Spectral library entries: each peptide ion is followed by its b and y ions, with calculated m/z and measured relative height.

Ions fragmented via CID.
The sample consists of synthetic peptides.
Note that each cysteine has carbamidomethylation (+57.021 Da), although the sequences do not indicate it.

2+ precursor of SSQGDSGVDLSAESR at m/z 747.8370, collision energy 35
1320.603[5] y13+
1320.555[5] b14+
1233.523[15] b13+
1192.544[52] y12+
1135.523[15] y11+
1104.480[7] b12+
1033.443[11] b11+
1020.496[52] y10+
946.411[30] b10+
933.464[52] y9+
876.442[19] y8+
833.327[16] b9+
777.374[100] y7+
718.300[33] b8+
704.321[9] y14++
662.347[35] y6+
660.805[54] y13++
619.232[6] b7+
596.776[2] y12++
568.265[1] y11++
562.210[8] b6+
549.263[78] y5+
510.751[1] y10++
475.178[16] b5+
467.235[1] y9++
462.231[29] y4+
391.194[16] y3+
389.190[1] y7++
360.151[3] b4+
303.130[2] b3+
262.151[16] y2+

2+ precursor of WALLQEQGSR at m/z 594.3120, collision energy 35
1013.505[4] b9+
1001.537[10] y9+
930.500[96] y8+
926.473[8] b8+
869.452[10] b7+
817.416[100] y7+
741.393[12] b6+
704.332[99] y6+
612.350[14] b5+
576.274[69] y5+
501.272[3] y9++
484.292[28] b4+
465.754[24] y8++
447.231[29] y4+
409.212[2] y7++
371.208[63] b3+
352.670[2] y6++
319.172[28] y3+
288.640[1] y5++
262.151[6] y2+
258.124[60] b2+
175.119[2] y1+

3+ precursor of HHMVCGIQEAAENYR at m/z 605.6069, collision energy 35
1234.546[1] b11+
1163.508[1] b10+
1150.549[1] y10+
1093.527[1] y9+
1092.471[1] b9+
980.443[13] y8+
963.429[7] b8+
852.385[25] y7+
839.377[1] y14++
835.370[21] b7+
820.851[10] b14++
739.319[12] b13++
723.342[26] y6+
722.286[7] b6+
705.328[2] y12++
682.298[21] b12++
665.265[5] b5+
655.793[5] y11++
652.305[45] y5+
617.776[40] b11++
582.258[100] b10++
581.268[29] y4+
575.778[3] y10++
546.739[62] b9++
505.234[6] b4+
490.725[20] y8++
482.218[45] b8++
452.225[13] y3+
426.696[4] y7++
418.189[25] b7++
406.166[2] b3+
362.175[4] y6++
361.647[4] b6++
338.182[7] y2+
333.136[2] b5++
326.656[1] y5++
275.125[1] b2+
253.121[1] b4++
175.119[1] y1+

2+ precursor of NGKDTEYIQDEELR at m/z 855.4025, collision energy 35
1538.733[1] y12+
1535.686[7] b13+
1422.602[11] b12+
1410.638[67] y11+
1295.611[54] y10+
1293.559[6] b11+
1194.564[38] y9+
1164.517[27] b10+
1065.521[100] y8+
1049.490[11] b9+
921.431[19] b8+
902.458[60] y7+
808.347[24] b7+
798.381[29] y13++
789.374[73] y6+
769.870[64] y12++
768.347[4] b13++
661.315[36] y5+
648.309[2] y10++
647.283[2] b11++
645.284[25] b6+
546.288[47] y4+
533.264[1] y8++
525.249[1] b9++
516.241[8] b5+
461.219[1] b8++
417.246[10] y3+
415.194[19] b4+
404.677[1] b7++
300.167[4] b3+
288.203[14] y2+

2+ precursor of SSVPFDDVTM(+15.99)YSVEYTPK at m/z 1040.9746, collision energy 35
1906.878[1] y16+
1837.784[1] b16+
1807.809[3] y15+
1736.736[1] b15+
1710.757[1] y14+
1573.673[1] b14+
1563.688[2] y13+
1448.661[4] y12+
1444.630[1] b13+
1345.562[1] b12+
1333.634[2] y11+
1258.530[1] b11+
1234.566[10] y10+
1133.518[3] y9+
1095.466[1] b10+
997.459[1] y17++
986.483[6] y8+
953.943[10] y16++
948.431[1] b9+
904.408[100] y15++
855.882[1] y14++
847.383[1] b8+
823.420[5] y7+
748.315[1] b7+
736.388[1] y6+
667.321[1] y11++
637.319[3] y5+
633.288[1] b6+
567.263[1] y9++
518.261[1] b5+
508.277[1] y4+
371.193[1] b4+
345.213[2] y3+